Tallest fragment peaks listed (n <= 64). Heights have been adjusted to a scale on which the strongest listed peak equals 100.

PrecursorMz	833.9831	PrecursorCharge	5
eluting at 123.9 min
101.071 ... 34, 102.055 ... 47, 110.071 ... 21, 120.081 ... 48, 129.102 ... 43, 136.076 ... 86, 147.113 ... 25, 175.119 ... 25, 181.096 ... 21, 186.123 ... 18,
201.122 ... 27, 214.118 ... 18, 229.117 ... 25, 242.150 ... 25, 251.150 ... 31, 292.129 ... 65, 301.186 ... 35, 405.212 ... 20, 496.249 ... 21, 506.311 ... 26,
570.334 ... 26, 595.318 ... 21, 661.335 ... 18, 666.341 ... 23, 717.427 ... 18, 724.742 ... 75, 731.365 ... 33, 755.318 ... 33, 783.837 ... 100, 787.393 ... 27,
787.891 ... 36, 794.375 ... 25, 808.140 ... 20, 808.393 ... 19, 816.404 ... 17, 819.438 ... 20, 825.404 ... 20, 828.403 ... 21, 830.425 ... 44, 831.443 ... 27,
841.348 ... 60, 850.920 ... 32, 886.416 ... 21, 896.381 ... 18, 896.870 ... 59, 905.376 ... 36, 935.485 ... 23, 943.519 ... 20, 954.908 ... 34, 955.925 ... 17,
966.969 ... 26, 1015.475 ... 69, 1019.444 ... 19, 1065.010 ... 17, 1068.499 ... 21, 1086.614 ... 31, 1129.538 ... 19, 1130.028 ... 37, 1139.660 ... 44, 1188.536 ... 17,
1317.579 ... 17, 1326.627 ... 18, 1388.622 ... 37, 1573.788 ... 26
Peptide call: HLVGVC(+57.02)YTEEEAKALAEEVEVQDGPNDDGEM(+15.99)FMRPGK - tentative; alternatively HLVGVC(+57.02)YTEEEAKALAEEVEVQDGPNDDGEMFM(+15.99)RPGK - speculative
Localization is not certain.
Protein: Cytochrome c1, heme protein, mitochondrial (Cyc1, Q9D0M3) | Position in protein: 134-170 | Neutral mass: 4164.879 Da
Ion assignments for the first candidate: 101.071 is Q immonium; 102.055 is E immonium; 110.071 is H immonium; 120.081 is F immonium; 129.102 is y1-18; 136.076 is Y immonium; 147.113 is y1; 186.123 is y2-18; 201.122 is int EV-28; 229.117 is int EV; 251.150 is b2; 301.186 is y3; 506.311 is b5; 666.341 is b6; 755.318 is y13^2; 783.837 is y14^2; 794.375 is b14^2; 841.348 is y15^2; 850.920 is b15^2; 886.416 is b24^3; 896.381 is y16-18^2; 896.870 is y16-17^2; 905.376 is y16^2; 954.908 is y17^2; 1015.475 is b18^2; 1019.444 is y18^2; 1065.010 is b19^2; 1068.499 is y9; 1129.538 is b20^2; 1188.536 is b10; 1317.579 is b11; 1388.622 is b12

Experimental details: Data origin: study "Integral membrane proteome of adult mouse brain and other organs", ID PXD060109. Material from Mus musculus was analysed. Sample conditions: genotype: wild type; material: skeletal muscle; extract: integral membrane fraction (carbonate-extracted); time: adult. Protein cleavage by trypsin.